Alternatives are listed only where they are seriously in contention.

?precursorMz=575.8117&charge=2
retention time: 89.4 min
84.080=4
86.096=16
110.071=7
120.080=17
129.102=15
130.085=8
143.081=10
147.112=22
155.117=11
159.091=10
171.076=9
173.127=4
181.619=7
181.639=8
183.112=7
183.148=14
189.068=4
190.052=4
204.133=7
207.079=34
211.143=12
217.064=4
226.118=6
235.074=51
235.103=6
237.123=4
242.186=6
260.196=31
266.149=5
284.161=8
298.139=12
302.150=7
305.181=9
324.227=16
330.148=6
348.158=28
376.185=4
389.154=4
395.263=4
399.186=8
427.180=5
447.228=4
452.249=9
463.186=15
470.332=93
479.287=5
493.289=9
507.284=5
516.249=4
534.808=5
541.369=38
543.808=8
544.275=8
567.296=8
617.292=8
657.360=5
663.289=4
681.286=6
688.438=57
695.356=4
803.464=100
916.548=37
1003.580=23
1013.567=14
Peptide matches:
#1 M(ox)SLDFAPILK (0.99)
Mods: oxidation on M1
Molecular formula: C53H87N11O15S
Precursor error: -1.3 ppm
Fragment assignments: 84.080: Imm-K-NH3; 86.096: Imm-L/I; 120.080: Imm-F; 129.102: y1-H2O; 130.085: y1-NH3; 147.112: y1; 171.076: b2-CH4SO; 183.148: int(PI-CO); 207.079: a2; 211.143: int(PI); 217.064: b2-H2O; 235.074: b2; 242.186: y2-H2O; 260.196: y2; 284.161: b3-CH4SO; 324.227: int(PIL); 330.148: b3-H2O; 348.158: b3; 376.185: int(LDF); 395.263: int(APIL); 399.186: b4-CH4SO; 463.186: b4; 470.332: y4; 493.289: y9-H2O²⁺; 541.369: y5; 543.808: precursor-CH4SO²⁺; 567.296: precursor-NH3²⁺; 617.292: b6-CH4SO; 681.286: b6; 688.438: y6; 803.464: y7; 916.548: y8; 1003.580: y9

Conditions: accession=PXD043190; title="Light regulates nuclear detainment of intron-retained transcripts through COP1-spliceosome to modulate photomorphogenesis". The biological material was derived from Arabidopsis thaliana. Experimental condition: genotype: DCS3 overexpression (HA tag); treatment: immunoprecipitation bait DCS3 (HA tag). Enzyme used for proteolysis: trypsin. Mass spectrometer Orbitrap Fusion, fragmentation HCD.